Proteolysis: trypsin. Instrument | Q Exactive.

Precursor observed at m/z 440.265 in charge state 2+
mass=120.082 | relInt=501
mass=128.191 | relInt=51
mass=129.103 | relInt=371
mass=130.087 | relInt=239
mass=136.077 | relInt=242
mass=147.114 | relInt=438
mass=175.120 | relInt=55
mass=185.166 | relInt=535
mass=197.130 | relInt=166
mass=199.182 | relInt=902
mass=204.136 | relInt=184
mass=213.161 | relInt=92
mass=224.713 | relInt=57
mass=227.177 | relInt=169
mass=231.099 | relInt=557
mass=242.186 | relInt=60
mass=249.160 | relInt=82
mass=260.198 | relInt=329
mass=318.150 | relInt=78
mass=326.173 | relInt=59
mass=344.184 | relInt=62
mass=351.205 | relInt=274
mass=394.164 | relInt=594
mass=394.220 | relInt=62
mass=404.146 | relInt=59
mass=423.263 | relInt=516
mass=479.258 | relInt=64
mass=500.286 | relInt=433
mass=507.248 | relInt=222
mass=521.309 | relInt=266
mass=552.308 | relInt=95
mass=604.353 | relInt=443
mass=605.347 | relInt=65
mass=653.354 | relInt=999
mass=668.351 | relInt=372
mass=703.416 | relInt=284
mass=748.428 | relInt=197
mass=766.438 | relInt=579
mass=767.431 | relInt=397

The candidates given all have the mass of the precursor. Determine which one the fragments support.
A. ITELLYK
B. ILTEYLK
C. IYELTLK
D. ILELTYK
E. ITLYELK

Answer: B

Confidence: 0.99
Ion assignments: y1-H2O (129.103), y1-NH3 (130.087), immonium Y (136.077), y1 (147.114), a2 (199.182), b2 (227.177), internal TE (231.099), y2-H2O (242.186), y2 (260.198), internal LTE-H2O (326.173), internal LTE (344.184), internal TEY (394.164), y3 (423.263), internal LTEY (507.248), y4 (552.308), y5 (653.354), y6-H2O (748.428), y6 (766.438)